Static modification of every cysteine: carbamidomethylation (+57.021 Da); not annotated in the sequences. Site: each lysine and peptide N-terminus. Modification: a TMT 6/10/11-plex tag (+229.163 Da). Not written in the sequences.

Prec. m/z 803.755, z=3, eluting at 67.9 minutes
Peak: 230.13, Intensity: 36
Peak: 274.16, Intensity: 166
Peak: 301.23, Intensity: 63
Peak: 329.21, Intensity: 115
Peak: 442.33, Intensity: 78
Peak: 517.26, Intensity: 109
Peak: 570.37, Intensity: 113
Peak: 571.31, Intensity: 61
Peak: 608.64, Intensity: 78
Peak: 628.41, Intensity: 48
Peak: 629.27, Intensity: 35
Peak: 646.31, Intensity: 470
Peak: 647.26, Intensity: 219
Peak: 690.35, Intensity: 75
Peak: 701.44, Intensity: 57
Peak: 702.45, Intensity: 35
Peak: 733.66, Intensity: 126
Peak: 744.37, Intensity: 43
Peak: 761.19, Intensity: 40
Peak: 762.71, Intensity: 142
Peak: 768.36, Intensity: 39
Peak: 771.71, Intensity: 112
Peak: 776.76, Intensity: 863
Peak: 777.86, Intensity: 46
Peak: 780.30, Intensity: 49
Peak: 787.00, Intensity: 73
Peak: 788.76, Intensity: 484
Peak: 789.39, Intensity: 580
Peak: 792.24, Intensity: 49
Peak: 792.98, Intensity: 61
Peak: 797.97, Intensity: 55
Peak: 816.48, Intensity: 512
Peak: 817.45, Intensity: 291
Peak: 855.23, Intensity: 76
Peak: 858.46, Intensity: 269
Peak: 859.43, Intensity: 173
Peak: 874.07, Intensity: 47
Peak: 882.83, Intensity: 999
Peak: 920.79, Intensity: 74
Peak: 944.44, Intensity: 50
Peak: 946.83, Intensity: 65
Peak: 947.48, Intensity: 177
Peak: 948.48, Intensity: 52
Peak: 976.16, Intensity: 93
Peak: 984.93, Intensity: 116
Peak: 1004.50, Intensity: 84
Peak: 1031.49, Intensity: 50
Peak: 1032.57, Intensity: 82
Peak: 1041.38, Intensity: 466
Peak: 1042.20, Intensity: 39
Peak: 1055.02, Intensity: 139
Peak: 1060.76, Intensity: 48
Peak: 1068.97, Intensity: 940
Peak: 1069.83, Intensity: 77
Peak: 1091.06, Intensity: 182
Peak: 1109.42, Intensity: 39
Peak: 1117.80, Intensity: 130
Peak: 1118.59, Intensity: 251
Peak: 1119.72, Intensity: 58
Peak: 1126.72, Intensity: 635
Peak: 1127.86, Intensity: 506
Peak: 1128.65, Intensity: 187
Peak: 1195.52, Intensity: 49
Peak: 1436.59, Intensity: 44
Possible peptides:
1) VLQMDQSYKPDENEVR [firm, 99%]
Modified residues: only the fixed ones | Calculated mass: 2408.2412 Da | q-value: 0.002 | Protein: Bifunctional purine biosynthesis protein ATIC (ATIC, P31939) | Residues: 364-379 | Measured neutral mass: 2408.243 Da
Fragment annotation: 274.16 y_2+; 301.23 a_1+; 329.21 b_1+; 442.33 b_2+; 517.26 y_4+; 570.37 b_3+; 646.31 y_5+; 647.26 y_5+ isotope; 690.35 y_9++; 701.44 b_4+; 733.66 y_10++; 744.37 y_6-NH3+; 761.19 y_6+; 776.76 b_9++; 816.48 b_5+; 817.45 b_5+ isotope; 858.46 y_7+; 859.43 y_7+ isotope; 882.83 b_11++; 944.44 b_6+; 947.48 b_12++; 984.93 y_14++; 1004.50 b_13++; 1031.49 b_7+; 1041.38 y_15++; 1068.97 b_14++

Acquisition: Sampled organism(s): Homo sapiens. Sample details: run type: fraction series; strain: Jurkat; material: cells; health: T-cell acute lymphoblastic leukemia cell line; time: 4 hours; tmt channels: vehicle (DMSO) x3, ALV1 1 µM, ALV2 1 µM; fraction: 4. Peptides were generated by digestion with trypsin. How were the spectra acquired? On Orbitrap Fusion Lumos, using CID. Fragment tolerance: 0.5 m/z.